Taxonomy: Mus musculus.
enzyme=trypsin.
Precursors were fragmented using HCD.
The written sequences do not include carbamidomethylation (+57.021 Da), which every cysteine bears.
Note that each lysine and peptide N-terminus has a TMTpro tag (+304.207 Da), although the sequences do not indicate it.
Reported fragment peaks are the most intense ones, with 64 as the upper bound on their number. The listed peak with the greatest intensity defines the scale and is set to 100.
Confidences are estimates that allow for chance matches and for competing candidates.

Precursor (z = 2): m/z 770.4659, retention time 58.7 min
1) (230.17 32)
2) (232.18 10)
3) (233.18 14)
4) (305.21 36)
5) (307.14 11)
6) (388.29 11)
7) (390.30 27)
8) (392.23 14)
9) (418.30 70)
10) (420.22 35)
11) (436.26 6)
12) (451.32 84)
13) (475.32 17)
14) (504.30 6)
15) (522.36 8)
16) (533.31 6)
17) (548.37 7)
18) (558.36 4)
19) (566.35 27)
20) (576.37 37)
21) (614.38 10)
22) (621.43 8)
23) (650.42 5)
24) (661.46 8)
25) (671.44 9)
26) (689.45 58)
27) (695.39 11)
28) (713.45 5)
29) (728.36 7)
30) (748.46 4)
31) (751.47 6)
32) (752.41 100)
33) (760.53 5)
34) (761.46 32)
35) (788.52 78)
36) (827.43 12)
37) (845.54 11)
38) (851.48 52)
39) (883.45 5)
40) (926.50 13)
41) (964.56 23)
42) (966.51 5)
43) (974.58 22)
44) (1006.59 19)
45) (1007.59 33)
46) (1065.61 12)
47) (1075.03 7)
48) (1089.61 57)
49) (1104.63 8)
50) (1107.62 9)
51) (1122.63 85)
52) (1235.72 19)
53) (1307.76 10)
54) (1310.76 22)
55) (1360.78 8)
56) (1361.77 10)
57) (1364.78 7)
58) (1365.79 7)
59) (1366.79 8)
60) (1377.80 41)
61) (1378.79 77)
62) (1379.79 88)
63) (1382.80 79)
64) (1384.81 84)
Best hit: IGTLVGEDK
Chance of being right: 99%
Next best: -
Calculated monoisotopic mass: 1538.9165 Da
Precursor mass error: +0.5 ppm
Share of listed intensity explained: 54%
Bonds covered: 8 of 8
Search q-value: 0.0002
From protein: NADH dehydrogenase [ubiquinone] 1 alpha subcomplex subunit 12 (Ndufa12, Q7TMF3)
Protein positions: 35-43
Precursor neutral mass: 1538.917 Da
Labelled peaks: whole tag at 305.21, a(1)+ at 390.30, b(1)+ at 418.30, y(1)+ at 451.32, b(2)+ at 475.32, y(7)++ at 533.31, a(3)+ at 548.37, b(3)-H2O+ at 558.36, y(2)+ at 566.35, b(3)+ at 576.37, a(4)+ at 661.46, b(4)-H2O+ at 671.44, b(4)+ at 689.45, y(3)+ at 695.39, y(4)+ at 752.41, a(5)+ at 760.53, p-H2O++ at 761.46, b(5)+ at 788.52, b(6)+ at 845.54, y(5)+ at 851.48, y(6)+ at 964.56, b(7)+ at 974.58, y(7)+ at 1065.61, b(8)+ at 1089.61, y(8)-H2O+ at 1104.63, y(8)+ at 1122.63